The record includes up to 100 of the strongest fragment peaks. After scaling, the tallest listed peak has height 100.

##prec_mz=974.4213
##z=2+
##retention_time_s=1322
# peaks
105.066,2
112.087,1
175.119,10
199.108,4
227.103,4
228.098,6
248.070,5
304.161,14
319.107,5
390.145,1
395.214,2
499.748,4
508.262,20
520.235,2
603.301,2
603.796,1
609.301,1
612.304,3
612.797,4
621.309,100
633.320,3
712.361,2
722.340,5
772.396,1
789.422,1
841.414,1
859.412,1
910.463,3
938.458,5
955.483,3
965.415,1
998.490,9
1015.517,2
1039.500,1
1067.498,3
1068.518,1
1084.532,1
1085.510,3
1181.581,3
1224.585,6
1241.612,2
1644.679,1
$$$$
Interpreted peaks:
- 112.087: immonium R-NH3
- 175.119: y1
- 199.108: internal-PE-CO
- 227.103: internal-PE
- 248.070: b2
- 304.161: y2
- 319.107: b3
- 390.145: b4
- 499.748: y8-NH3²⁺
- 508.262: y8²⁺
- 520.235: y4
- 609.301: internal-PEPER
- 612.304: y10-H2O²⁺
- 612.797: y10-NH3²⁺
- 621.309: y10²⁺
- 633.320: y5
- 712.361: internal-PERLSE
- 722.340: y12²⁺
- 772.396: y6-NH3
- 789.422: y6
- 965.415: precursor-H2O²⁺
- 998.490: y8-NH3
- 1015.517: y8
- 1224.585: y10-NH3
- 1241.612: y10
- 1644.679: b15
What it could be:
1. SC[+57.0215]AADSDPEPERLSEER (prob. 0.99)
PTMs: carbamidomethylation on C2
Cleavages seen: 11 of 16
Measured neutral mass: 1946.828 Da
Order taken from the database: S1-C2, S6-D7, P8-E9, P10-E11, S14-E15

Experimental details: Sample conditions: run type: standard. Dissociation method: HCD. No biological sample was used; the peptides were synthesised.